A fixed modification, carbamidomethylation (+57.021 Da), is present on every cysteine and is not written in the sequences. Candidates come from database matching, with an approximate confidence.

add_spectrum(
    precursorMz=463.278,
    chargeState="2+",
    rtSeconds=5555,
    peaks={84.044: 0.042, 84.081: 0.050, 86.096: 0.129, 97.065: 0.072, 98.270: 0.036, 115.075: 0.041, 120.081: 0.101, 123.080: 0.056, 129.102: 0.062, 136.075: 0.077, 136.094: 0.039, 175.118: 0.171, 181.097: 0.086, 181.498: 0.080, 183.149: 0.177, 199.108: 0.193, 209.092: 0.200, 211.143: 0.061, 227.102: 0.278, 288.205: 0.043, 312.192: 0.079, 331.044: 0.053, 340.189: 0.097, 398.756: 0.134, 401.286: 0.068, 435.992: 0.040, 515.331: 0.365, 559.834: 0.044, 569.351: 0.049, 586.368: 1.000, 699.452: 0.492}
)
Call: EPLLGQLR
How sure: very strong
Monoisotopic mass: 924.5393 Da; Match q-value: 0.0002; Order not shown by the fragments: L4-Q6
Explained peaks: 175.118 y1, 288.205 y2, 586.368 y5, 699.452 y6, 398.756 y7(2+), 227.102 b2, 340.189 b3, 209.092 b2-H2O, 199.108 a2, 312.192 a3, 183.149 internal PL-CO, 211.143 internal PL, 84.044 immonium E-H2O, 86.096 immonium L/I

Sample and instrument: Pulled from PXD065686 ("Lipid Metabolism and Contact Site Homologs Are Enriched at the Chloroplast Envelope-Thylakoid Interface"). The biological source of the sample is Lathyrus oleraceus. The sample: material: chloroplast membrane fraction; extract: sucrose gradient membrane fraction, in-gel tryptic digest. Digestion enzyme: trypsin. Spectra were acquired on Orbitrap Eclipse.